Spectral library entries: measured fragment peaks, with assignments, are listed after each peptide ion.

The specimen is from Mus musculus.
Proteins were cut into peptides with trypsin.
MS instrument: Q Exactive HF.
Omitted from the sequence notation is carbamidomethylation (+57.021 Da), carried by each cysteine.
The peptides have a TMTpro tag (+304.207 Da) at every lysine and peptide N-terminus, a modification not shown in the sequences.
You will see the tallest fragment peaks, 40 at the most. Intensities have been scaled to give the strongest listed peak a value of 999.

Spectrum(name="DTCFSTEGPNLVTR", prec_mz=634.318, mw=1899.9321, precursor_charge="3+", moz=np.array([120.08, 136.08, 171.08, 175.12, 212.10, 230.17, 259.14, 260.66, 269.12, 276.17, 286.65, 305.21, 323.22, 375.23, 404.28, 420.24, 451.32, 488.32, 493.29, 503.28, 521.29, 538.32, 585.34, 590.31, 602.36, 602.42, 653.32, 663.31, 681.32, 699.41, 756.44, 800.39, 828.39, 872.99, 885.48, 897.41, 986.53, 1037.54, 1073.56, 1111.62]), i=np.array([999, 62, 61, 265, 86, 162, 55, 88, 54, 109, 86, 132, 77, 104, 78, 227, 205, 83, 50, 82, 239, 111, 56, 327, 88, 54, 206, 74, 480, 244, 579, 129, 66, 53, 159, 72, 96, 92, 117, 60]), ann=["imm(F)", "", "", "y1", "internal PN", "", "y2-NH3", "", "internal GPN", "y2", "", "intact tag", "", "y3", "", "b1", "", "y4", "a2", "b2-H2O", "b2", "", "y5-NH3", "", "y5", "", "a3", "b3-H2O", "b3", "y6", "y7", "a4", "b4", "", "y8", "b5-H2O", "y9", "", "y10", ""])
Estimated confidence: near certain

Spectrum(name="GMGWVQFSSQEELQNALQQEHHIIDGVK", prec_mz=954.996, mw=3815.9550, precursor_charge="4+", moz=np.array([120.08, 136.08, 159.09, 175.12, 216.10, 228.13, 230.17, 241.08, 258.11, 259.09, 305.21, 323.22, 368.69, 387.15, 388.29, 418.23, 451.32, 493.28, 550.30, 550.39, 555.79, 607.41, 706.39, 708.38, 722.44, 736.38, 807.45, 835.45, 835.52, 860.99, 896.51, 935.51, 948.61, 963.50, 1009.04, 1074.10, 1085.66, 1110.57, 1197.61, 1222.72]), i=np.array([356, 77, 195, 93, 92, 118, 219, 80, 70, 69, 132, 74, 156, 65, 71, 112, 568, 168, 375, 59, 62, 451, 107, 275, 226, 999, 88, 693, 273, 88, 87, 59, 159, 582, 87, 81, 173, 160, 124, 82]), ann=["imm(F)", "", "imm(W)", "", "internal SQ", "internal VQ", "", "internal EE-H2O", "internal QE", "internal EE", "intact tag", "", "", "internal QEE", "", "", "y1", "b2", "b3", "y2", "", "y3", "", "a4", "y4", "b4", "a5", "b5", "y5", "y12^2", "y13^2", "a6", "y6", "b6", "y15-NH3^2", "y16^2", "y7", "b7", "b8", "y8"])
Estimated confidence: near certain

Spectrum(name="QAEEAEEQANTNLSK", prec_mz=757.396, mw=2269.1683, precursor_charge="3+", moz=np.array([155.08, 183.08, 198.09, 201.09, 216.10, 226.61, 230.17, 240.10, 241.08, 258.11, 259.09, 305.21, 312.12, 317.18, 330.13, 369.14, 381.70, 388.29, 417.22, 433.27, 434.26, 451.32, 504.31, 537.35, 538.35, 605.36, 633.35, 645.81, 651.44, 734.40, 762.40, 765.48, 833.43, 866.53, 934.48, 962.47, 963.54, 980.57, 1091.52, 1219.58]), i=np.array([55, 65, 62, 198, 197, 53, 146, 170, 161, 85, 164, 131, 88, 115, 80, 58, 172, 92, 159, 352, 102, 515, 273, 52, 999, 50, 478, 71, 288, 76, 773, 200, 612, 110, 59, 501, 61, 63, 357, 176]), ann=["", "internal AE-H2O", "internal NT-H2O", "internal AE", "internal NT", "", "", "internal EQ-H2O", "internal EE-H2O", "internal EQ", "internal EE", "intact tag", "internal AEE-H2O", "", "internal AEE", "", "", "", "", "b1", "", "y1", "b2", "", "y2", "a3", "b3", "", "y3", "a4", "b4", "y4", "b5", "y5", "a6", "b6", "y6-NH3", "y6", "b7", "b8"])
Estimated confidence: near certain

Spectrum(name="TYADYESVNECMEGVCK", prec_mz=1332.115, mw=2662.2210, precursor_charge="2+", moz=np.array([136.08, 138.05, 175.12, 230.17, 232.18, 305.21, 362.24, 378.27, 388.25, 388.29, 406.26, 451.32, 541.33, 548.37, 551.31, 569.33, 611.35, 640.36, 710.42, 755.39, 767.44, 890.46, 896.48, 918.45, 1019.50, 1027.52, 1047.49, 1116.52, 1134.53, 1187.55, 1187.67, 1215.59, 1233.59, 1316.59, 1333.76, 1347.64, 1430.64, 1476.68, 1616.74, 2509.09]), i=np.array([65, 83, 142, 513, 115, 414, 151, 109, 72, 128, 536, 557, 92, 70, 70, 277, 814, 246, 135, 999, 506, 103, 183, 238, 78, 123, 422, 175, 269, 123, 119, 139, 85, 93, 78, 94, 173, 95, 66, 100]), ann=["imm(Y)", "", "", "", "", "intact tag", "", "a1", "", "", "b1", "y1", "a2", "", "b2-H2O", "b2", "y2", "b3", "y3", "b4", "y4", "a5", "y5", "b5", "a6", "y6", "b6", "b7-H2O", "b7", "y7", "", "b8-H2O", "b8", "y8", "", "b9", "y9", "b10", "y11", ""])
Estimated confidence: near certain

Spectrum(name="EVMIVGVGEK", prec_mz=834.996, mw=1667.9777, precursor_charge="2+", moz=np.array([120.08, 173.15, 175.12, 230.17, 232.18, 305.21, 323.22, 388.29, 406.26, 434.26, 451.32, 505.33, 533.33, 548.37, 580.36, 624.37, 636.37, 637.38, 664.37, 736.45, 749.46, 777.45, 793.47, 876.52, 892.54, 920.48, 933.54, 1004.61, 1005.63, 1019.55, 1032.61, 1089.63, 1136.66, 1218.67, 1235.73, 1509.85, 1510.86, 1512.85, 1513.87, 1514.87]), i=np.array([35, 35, 35, 480, 88, 311, 27, 75, 142, 813, 475, 148, 595, 78, 77, 66, 96, 577, 999, 167, 194, 786, 576, 343, 253, 38, 369, 30, 153, 32, 135, 64, 96, 68, 27, 33, 107, 91, 162, 163]), ann=["", "", "", "", "", "intact tag", "", "", "a1", "b1", "y1", "a2", "b2", "", "y2", "", "a3", "y3", "b3", "y4", "a4", "b4", "y5", "b5", "y6", "", "b6", "a7", "y7", "", "b7", "b8", "y8", "b9", "y9", "", "", "", "", ""])
Estimated confidence: near certain